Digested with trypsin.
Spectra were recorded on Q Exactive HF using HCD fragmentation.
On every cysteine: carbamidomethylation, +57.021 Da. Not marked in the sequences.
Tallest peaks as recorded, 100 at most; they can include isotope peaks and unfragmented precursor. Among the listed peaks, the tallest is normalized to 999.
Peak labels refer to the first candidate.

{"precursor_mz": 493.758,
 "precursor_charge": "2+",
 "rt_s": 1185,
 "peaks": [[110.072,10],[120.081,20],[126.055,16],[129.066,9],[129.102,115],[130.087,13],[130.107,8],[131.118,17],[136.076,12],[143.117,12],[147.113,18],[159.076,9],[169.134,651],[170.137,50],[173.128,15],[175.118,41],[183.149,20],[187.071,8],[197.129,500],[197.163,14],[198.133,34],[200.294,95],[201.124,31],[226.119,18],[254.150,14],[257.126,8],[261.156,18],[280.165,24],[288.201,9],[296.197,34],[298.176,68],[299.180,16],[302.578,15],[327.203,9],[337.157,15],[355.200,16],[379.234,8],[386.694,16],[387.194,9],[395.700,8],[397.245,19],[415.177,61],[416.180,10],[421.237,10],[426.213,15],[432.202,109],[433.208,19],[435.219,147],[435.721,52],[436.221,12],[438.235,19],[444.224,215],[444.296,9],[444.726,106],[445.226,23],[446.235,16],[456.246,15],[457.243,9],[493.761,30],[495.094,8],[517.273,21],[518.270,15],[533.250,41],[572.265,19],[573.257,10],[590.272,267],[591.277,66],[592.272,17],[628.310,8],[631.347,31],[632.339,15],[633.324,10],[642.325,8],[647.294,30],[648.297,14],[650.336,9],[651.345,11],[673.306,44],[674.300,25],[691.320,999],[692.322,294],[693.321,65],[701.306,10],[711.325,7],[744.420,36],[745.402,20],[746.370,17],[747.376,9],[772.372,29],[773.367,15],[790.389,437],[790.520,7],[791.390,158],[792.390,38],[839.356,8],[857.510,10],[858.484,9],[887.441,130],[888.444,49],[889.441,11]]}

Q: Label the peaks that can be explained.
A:
175.12  y1 +R
432.20  y3 +PC
533.25  y4 +T
590.27  y5 +G
691.32  y6 +T
790.39  y7 +V
395.70  y7(2+)
887.44  y8 +P
444.22  y8(2+)
197.13  b2 +VP
296.20  b3 +V
397.25  b4 +T
415.18  y3-17
572.27  y5-18
673.31  y6-18
337.16  y6-18(2+)
772.37  y7-18
386.69  y7-18(2+)
435.22  y8-18(2+)
379.23  b4-18
169.13  a2
493.76  precursor(2+)
159.08  internal TG
173.13  internal VT-28
201.12  internal VT
280.17  internal PVT-18
298.18  internal PVT
355.20  internal PVTG
456.25  internal PVTGT
170.14  a2 iso1
198.13  b2 iso1
299.18  internal PVT iso1
387.19  y7-18(2+) iso1
416.18  y3-17 iso1
433.21  y3 iso1
435.72  y8-18(2+) iso1
436.22  y8-18(2+) iso2
444.73  y8(2+) iso1
445.23  y8(2+) iso2
591.28  y5 iso1
692.32  y6 iso1
693.32  y6 iso2
791.39  y7 iso1
792.39  y7 iso2
888.44  y8 iso1
889.44  y8 iso2

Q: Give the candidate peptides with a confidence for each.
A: VPVTGTPCR
Reliability: high, 99%

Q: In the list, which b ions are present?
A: b2, b3 and b4.

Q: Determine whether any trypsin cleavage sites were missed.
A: The peptide contains none.

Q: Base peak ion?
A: m/z 691.320 is identified as y6, representing the last 6 residues (TGTPCR), charge 1+.

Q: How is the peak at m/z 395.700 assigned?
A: The signal at m/z 395.700 corresponds to y7(2+), namely the last 7 residues (VTGTPCR), charge 2+.